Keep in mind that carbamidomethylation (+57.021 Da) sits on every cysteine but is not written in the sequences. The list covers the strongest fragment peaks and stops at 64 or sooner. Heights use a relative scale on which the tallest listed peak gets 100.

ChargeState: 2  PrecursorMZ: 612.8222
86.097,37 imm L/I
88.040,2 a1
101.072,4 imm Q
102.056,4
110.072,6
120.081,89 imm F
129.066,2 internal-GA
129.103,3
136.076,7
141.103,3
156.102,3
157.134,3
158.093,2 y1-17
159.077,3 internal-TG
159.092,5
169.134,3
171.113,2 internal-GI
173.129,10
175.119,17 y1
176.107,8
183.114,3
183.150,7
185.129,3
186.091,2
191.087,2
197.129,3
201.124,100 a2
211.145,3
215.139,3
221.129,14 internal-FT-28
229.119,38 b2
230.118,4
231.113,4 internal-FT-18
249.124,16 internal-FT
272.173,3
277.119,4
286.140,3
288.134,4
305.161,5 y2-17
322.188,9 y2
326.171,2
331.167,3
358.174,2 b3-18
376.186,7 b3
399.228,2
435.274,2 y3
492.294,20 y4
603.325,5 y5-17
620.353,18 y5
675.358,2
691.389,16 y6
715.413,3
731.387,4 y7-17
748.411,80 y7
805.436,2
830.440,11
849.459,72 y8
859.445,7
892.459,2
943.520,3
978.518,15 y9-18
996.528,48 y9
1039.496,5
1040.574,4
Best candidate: DIFTGAQGIFR
Chance of being right: 0.99
Explained intensity: 81%
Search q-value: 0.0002
Source protein: Phosphoenolpyruvate carboxykinase [GTP] (pckG, A0ABY3YZD8)
Taxon: Streptomyces rimosus

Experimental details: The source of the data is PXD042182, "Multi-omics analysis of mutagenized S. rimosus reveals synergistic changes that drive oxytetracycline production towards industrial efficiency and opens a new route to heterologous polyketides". Sampled organism(s): Streptomyces rimosus subsp. rimosus. Recorded for this sample: material: cells. The protein sample was treated with trypsin for digestion. Instrument of acquisition: Q Exactive HF. Multiply charged fragments may be listed at their singly charged m/z, since the data were charge-deconvoluted.